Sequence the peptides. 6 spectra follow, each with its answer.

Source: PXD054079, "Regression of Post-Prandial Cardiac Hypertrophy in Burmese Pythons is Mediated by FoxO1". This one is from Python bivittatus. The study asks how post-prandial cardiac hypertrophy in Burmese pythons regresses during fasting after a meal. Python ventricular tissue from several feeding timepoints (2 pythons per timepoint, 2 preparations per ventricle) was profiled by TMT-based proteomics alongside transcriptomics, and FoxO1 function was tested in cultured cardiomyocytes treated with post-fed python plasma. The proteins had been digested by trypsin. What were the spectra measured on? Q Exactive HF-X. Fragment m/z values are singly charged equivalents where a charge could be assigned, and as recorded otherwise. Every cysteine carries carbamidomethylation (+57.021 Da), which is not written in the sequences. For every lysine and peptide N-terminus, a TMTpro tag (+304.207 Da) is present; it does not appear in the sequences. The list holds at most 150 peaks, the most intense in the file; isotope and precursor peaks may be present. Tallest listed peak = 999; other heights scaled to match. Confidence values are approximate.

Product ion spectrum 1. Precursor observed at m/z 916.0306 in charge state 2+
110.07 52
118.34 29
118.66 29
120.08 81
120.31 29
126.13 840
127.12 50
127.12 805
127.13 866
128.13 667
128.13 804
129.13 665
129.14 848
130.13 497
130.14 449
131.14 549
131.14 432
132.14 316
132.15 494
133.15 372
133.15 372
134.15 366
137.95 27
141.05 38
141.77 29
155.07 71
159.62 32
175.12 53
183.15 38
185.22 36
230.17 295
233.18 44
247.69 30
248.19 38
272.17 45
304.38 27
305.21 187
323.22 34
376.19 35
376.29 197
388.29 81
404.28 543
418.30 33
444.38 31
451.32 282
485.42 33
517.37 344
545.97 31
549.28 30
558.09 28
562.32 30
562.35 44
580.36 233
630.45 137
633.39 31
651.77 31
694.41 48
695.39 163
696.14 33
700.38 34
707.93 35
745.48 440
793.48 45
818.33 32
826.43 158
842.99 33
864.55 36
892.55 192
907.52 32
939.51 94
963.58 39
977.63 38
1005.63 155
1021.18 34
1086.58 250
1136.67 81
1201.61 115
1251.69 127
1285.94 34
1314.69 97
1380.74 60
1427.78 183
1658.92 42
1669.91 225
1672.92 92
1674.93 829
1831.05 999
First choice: VLLDFLMDEK (confidence 0.99)
Elemental formula: C72[13C]14H141N13[15N]4O23S
Residues the ladder does not order: none
Fragment ions: 120.08 imm. F, 126.13 reporter, 127.12 reporter, 127.12 reporter, 127.13 reporter, 128.13 reporter, 128.13 reporter, 129.13 reporter, 129.14 reporter, 130.13 reporter, 130.14 reporter, 131.14 reporter, 131.14 reporter, 132.14 reporter, 132.15 reporter, 133.15 reporter, 133.15 reporter, 134.15 reporter, 305.21 cleaved tag, 376.19 int LDF, 376.29 a1, 404.28 b1, 451.32 y1, 517.37 b2, 562.35 y2-H2O, 580.36 y2, 630.45 b3, 695.39 y3, 745.48 b4, 826.43 y4, 864.55 a5, 892.55 b5, 907.52 prec-NH3++, 939.51 y5, 977.63 a6, 1005.63 b6, 1086.58 y6, 1136.67 b7, 1201.61 y7, 1251.69 b8, 1314.69 y8, 1380.74 b9, 1427.78 y9, 1831.05 prec

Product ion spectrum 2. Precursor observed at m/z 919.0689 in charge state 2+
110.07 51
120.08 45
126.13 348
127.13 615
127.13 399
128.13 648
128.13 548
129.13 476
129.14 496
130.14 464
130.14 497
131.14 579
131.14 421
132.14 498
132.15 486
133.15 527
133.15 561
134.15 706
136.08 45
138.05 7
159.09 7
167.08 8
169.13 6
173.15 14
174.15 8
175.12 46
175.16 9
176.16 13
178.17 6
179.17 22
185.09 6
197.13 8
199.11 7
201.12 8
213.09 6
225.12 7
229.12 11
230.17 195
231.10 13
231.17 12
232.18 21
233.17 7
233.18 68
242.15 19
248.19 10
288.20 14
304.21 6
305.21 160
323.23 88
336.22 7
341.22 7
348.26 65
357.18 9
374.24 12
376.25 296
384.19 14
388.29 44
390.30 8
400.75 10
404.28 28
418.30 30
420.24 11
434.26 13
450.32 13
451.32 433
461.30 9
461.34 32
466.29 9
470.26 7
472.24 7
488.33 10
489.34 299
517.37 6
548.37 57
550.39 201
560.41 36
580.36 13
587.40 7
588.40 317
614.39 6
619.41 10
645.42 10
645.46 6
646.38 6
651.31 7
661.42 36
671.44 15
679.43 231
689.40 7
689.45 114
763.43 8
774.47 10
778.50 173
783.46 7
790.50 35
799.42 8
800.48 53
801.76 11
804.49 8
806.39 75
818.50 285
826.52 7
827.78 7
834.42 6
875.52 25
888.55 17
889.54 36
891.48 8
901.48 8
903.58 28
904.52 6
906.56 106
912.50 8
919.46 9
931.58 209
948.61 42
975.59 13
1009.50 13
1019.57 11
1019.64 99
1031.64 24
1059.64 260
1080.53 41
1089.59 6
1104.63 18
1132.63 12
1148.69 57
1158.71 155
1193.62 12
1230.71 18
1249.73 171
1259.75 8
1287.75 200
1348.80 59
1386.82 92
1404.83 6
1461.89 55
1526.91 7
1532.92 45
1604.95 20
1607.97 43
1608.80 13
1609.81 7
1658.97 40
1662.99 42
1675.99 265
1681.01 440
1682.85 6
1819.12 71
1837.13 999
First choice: ALVTELQVEVK (confidence 0.99)
Elemental formula: C71[13C]14H147N15[15N]4O24
Residues the ladder does not order: none
Fragment ions: 126.13 reporter, 127.13 reporter, 127.13 reporter, 128.13 reporter, 128.13 reporter, 129.13 reporter, 129.14 reporter, 130.14 reporter, 130.14 reporter, 131.14 reporter, 131.14 reporter, 132.14 reporter, 132.15 reporter, 133.15 reporter, 133.15 reporter, 134.15 reporter, 201.12 int VT, 213.09 int TE-H2O, 229.12 int VE, 231.10 int TE, 242.15 int LQ, 305.21 cleaved tag, 341.22 int LQV, 348.26 a1, 357.18 int QVE, 376.25 b1, 451.32 y1, 461.34 a2, 470.26 int ELQV, 472.24 int TELQ, 489.34 b2, 550.39 y2, 560.41 a3, 588.40 b3, 661.42 y3-H2O, 671.44 b4-H2O, 679.43 y3, 689.45 b4, 778.50 y4, 790.50 a5, 800.48 b5-H2O, 818.50 b5, 888.55 y5-H2O, 889.54 y5-NH3, 903.58 a6, 906.56 y5, 931.58 b6, 1019.64 y6, 1031.64 a7, 1059.64 b7, 1148.69 y7, 1158.71 b8, 1249.73 y8, 1259.75 a9, 1287.75 b9, 1348.80 y9, 1386.82 b10, 1461.89 y10, 1837.13 prec

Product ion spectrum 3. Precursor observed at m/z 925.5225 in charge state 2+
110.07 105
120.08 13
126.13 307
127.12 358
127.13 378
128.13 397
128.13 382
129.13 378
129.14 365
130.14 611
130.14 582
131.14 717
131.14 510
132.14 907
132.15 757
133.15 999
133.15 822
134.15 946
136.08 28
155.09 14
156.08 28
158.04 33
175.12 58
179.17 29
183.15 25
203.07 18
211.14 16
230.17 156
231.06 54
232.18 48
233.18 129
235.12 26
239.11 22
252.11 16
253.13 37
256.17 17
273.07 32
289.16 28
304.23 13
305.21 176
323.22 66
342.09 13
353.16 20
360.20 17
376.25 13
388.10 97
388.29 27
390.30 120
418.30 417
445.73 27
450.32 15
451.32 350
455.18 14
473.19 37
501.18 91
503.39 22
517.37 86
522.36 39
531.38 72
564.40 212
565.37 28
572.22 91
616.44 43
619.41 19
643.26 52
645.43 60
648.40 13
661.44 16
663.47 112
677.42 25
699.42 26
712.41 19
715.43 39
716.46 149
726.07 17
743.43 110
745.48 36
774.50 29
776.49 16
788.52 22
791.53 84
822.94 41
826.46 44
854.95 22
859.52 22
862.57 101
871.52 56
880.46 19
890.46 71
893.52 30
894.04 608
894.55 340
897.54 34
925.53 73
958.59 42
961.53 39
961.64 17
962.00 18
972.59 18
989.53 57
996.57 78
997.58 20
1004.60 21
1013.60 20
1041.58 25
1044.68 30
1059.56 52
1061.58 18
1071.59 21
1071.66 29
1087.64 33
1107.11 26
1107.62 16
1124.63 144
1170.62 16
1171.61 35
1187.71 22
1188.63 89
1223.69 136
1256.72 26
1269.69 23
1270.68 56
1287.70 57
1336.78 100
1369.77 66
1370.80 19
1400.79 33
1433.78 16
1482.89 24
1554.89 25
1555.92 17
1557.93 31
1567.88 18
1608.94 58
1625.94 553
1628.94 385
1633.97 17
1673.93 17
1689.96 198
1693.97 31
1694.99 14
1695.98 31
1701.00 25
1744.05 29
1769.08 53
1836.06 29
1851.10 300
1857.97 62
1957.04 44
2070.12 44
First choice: LVVENVEVLTQM[Oxidation]R (confidence 0.90)
Elemental formula: C74[13C]7H141N19[15N]2O25S
Residues the ladder does not order: V8-M12
Fragment ions: 126.13 reporter, 127.12 reporter, 127.13 reporter, 128.13 reporter, 128.13 reporter, 129.13 reporter, 129.14 reporter, 130.14 reporter, 130.14 reporter, 131.14 reporter, 131.14 reporter, 132.14 reporter, 132.15 reporter, 133.15 reporter, 133.15 reporter, 134.15 reporter, 175.12 y1, 305.21 cleaved tag, 390.30 a1, 418.30 b1, 517.37 b2, 616.44 b3, 699.42 y6-CH4SO, 745.48 b4, 859.52 b5, 893.52 prec-CH4SO++, 925.53 prec++, 958.59 b6, 1041.58 y9-CH4SO, 1087.64 b7, 1170.62 y10-CH4SO, 1269.69 y11-CH4SO

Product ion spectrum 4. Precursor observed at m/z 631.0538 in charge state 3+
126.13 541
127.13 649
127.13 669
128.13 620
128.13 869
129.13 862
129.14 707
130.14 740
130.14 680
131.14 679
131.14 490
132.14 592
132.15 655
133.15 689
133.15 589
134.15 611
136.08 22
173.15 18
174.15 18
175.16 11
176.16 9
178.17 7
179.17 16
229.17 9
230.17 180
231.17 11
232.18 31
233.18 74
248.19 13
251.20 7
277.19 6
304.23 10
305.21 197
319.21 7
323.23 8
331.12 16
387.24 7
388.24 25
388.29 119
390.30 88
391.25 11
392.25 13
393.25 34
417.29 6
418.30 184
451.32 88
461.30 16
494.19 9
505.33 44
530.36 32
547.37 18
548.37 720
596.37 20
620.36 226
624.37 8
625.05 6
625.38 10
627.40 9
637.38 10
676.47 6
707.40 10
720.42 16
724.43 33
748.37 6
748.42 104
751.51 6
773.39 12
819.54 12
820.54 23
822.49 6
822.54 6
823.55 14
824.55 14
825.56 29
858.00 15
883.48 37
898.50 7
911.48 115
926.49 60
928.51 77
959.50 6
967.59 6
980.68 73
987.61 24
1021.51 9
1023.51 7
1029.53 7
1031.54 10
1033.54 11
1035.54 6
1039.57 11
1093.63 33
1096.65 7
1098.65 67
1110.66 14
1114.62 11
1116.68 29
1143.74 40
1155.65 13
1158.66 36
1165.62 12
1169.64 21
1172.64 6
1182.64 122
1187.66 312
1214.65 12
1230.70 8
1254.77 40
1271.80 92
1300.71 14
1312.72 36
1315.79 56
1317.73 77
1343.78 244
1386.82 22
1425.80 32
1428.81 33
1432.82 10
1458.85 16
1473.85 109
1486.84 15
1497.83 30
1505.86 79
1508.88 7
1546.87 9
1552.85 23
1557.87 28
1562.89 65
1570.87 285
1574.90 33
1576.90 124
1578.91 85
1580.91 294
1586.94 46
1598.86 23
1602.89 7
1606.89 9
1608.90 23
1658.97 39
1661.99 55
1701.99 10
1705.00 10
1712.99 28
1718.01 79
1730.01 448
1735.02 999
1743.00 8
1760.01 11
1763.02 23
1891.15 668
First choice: ISDQYKPK (confidence 0.99)
Elemental formula: C68[13C]21H146N14[15N]6O23
Residues the ladder does not order: none
Fragment ions: 126.13 reporter, 127.13 reporter, 127.13 reporter, 128.13 reporter, 128.13 reporter, 129.13 reporter, 129.14 reporter, 130.14 reporter, 130.14 reporter, 131.14 reporter, 131.14 reporter, 132.14 reporter, 132.15 reporter, 133.15 reporter, 133.15 reporter, 134.15 reporter, 136.08 imm. Y, 305.21 cleaved tag, 331.12 int SDQ, 390.30 a1, 418.30 b1, 451.32 y1, 494.19 int SDQY, 505.33 b2, 530.36 y2-H2O, 548.37 y2, 620.36 b3, 625.05 prec-H2O+++, 625.38 prec-NH3+++, 720.42 a4, 724.43 int QYK, 748.42 b4, 883.48 a5, 911.48 b5, 980.68 y3, 1143.74 y4, 1254.77 y5-NH3, 1271.80 y5, 1315.79 a6, 1343.78 b6, 1386.82 y6, 1473.85 y7, 1891.15 prec

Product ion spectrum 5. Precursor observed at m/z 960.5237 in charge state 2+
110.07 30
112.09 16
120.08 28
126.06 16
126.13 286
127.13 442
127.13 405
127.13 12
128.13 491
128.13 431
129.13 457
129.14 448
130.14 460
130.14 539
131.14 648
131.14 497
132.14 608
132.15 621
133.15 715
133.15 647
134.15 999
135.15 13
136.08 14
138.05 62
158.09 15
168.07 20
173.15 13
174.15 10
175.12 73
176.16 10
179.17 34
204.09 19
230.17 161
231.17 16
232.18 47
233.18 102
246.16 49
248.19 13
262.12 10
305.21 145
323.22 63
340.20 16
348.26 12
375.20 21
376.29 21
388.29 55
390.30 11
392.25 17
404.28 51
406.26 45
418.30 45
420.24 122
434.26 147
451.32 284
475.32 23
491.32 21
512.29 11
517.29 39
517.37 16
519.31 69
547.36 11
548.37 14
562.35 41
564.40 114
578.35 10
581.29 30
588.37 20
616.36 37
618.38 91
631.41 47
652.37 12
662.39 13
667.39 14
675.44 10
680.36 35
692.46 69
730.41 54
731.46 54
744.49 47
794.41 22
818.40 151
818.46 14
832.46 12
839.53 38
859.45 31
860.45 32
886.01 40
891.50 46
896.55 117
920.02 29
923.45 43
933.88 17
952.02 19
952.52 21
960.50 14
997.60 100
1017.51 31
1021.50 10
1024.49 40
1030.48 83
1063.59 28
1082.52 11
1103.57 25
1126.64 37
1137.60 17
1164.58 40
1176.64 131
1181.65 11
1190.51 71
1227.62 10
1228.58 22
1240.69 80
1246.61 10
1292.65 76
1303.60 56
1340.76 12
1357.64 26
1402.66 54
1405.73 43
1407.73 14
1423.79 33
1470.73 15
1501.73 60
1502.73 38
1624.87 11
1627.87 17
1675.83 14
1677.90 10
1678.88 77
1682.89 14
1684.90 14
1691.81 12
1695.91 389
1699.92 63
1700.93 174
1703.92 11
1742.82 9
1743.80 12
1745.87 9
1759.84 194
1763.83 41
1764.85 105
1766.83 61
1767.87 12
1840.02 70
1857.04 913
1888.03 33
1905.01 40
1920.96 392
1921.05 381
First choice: EM[Oxidation]VNETGFQLK (confidence 0.99)
Elemental formula: C72[13C]14H140N16[15N]4O26S
Residues the ladder does not order: none
Fragment ions: 120.08 imm. F, 126.13 reporter, 127.13 reporter, 127.13 reporter, 127.13 reporter, 128.13 reporter, 128.13 reporter, 129.13 reporter, 129.14 reporter, 130.14 reporter, 130.14 reporter, 131.14 reporter, 131.14 reporter, 132.14 reporter, 132.15 reporter, 133.15 reporter, 133.15 reporter, 134.15 reporter, 135.15 reporter, 305.21 cleaved tag, 406.26 a1, 434.26 b1, 451.32 y1, 517.29 b2-CH4SO, 564.40 y2, 581.29 b2, 616.36 b3-CH4SO, 652.37 a3, 675.44 y3-NH3, 680.36 b3, 692.46 y3, 730.41 b4-CH4SO, 794.41 b4, 839.53 y4, 859.45 b5-CH4SO, 860.45 b5-CH4SO iso1, 896.55 y5, 923.45 b5, 960.50 b6-CH4SO, 997.60 y6, 1017.51 b7-CH4SO, 1024.49 b6, 1126.64 y7, 1164.58 b8-CH4SO, 1228.58 b8, 1240.69 y8, 1292.65 b9-CH4SO, 1405.73 b10-CH4SO

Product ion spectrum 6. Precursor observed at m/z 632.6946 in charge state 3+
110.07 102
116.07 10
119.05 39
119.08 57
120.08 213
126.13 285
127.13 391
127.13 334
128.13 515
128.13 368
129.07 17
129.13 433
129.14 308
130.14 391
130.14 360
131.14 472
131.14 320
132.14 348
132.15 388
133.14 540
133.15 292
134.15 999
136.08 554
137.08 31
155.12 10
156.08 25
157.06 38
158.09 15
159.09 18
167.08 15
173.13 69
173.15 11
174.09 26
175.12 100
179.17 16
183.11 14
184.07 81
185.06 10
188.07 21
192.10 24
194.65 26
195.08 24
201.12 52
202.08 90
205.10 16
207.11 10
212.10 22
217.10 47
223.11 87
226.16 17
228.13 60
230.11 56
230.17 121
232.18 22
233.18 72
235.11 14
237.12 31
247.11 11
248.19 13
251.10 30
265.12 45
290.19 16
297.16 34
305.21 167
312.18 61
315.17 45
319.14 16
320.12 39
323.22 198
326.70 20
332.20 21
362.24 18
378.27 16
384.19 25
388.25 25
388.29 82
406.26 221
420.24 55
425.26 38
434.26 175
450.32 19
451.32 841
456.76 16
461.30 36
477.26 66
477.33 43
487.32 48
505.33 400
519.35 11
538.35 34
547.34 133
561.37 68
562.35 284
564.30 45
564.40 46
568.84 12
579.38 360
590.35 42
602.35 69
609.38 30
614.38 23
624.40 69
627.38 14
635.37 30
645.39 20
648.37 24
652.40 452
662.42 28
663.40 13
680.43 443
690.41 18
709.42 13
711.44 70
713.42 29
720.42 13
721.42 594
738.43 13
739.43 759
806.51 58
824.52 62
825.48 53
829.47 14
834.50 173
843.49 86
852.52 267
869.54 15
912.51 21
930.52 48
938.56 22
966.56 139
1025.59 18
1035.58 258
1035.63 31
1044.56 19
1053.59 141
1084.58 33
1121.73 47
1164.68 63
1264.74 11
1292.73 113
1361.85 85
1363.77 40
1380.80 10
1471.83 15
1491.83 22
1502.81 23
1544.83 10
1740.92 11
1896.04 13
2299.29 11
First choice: TVFSLNSYTQK (confidence 0.99)
Elemental formula: C74[13C]14H140N16[15N]4O25
Residues the ladder does not order: none
Fragment ions: 120.08 imm. F, 126.13 reporter, 127.13 reporter, 127.13 reporter, 128.13 reporter, 128.13 reporter, 129.13 reporter, 129.14 reporter, 130.14 reporter, 130.14 reporter, 131.14 reporter, 131.14 reporter, 132.14 reporter, 132.15 reporter, 133.14 reporter, 133.15 reporter, 134.15 reporter, 136.08 imm. Y, 137.08 imm. Y iso1, 173.13 int SL-CO, 174.09 int NS-CO, 183.11 int SL-H2O, 184.07 int NS-H2O, 201.12 int SL, 202.08 int NS, 207.11 int FS-CO, 212.10 int TQ-H2O, 217.10 int FS-H2O, 223.11 int SY-CO, 226.16 y1++, 228.13 int LN, 230.11 int TQ, 235.11 int FS, 237.12 int YT-CO, 247.11 int YT-H2O, 251.10 int SY, 265.12 int YT, 290.19 y2++, 297.16 int SLN-H2O, 305.21 cleaved tag, 315.17 int SLN, 332.20 y3-NH3++, 378.27 a1, 406.26 b1, 451.32 y1, 456.76 y5-H2O++, 477.33 a2, 487.32 b2-H2O, 505.33 b2, 561.37 y2-H2O, 562.35 y2-NH3, 579.38 y2, 624.40 a3, 652.40 b3, 662.42 y3-H2O, 663.40 y3-NH3, 680.43 y3, 711.44 a4, 721.42 b4-H2O, 739.43 b4, 824.52 a5, 825.48 y4-H2O, 834.50 b5-H2O, 843.49 y4, 852.52 b5, 912.51 y5-H2O, 930.52 y5, 938.56 a6, 966.56 b6, 1025.59 a7, 1035.58 b7-H2O, 1044.56 y6, 1053.59 b7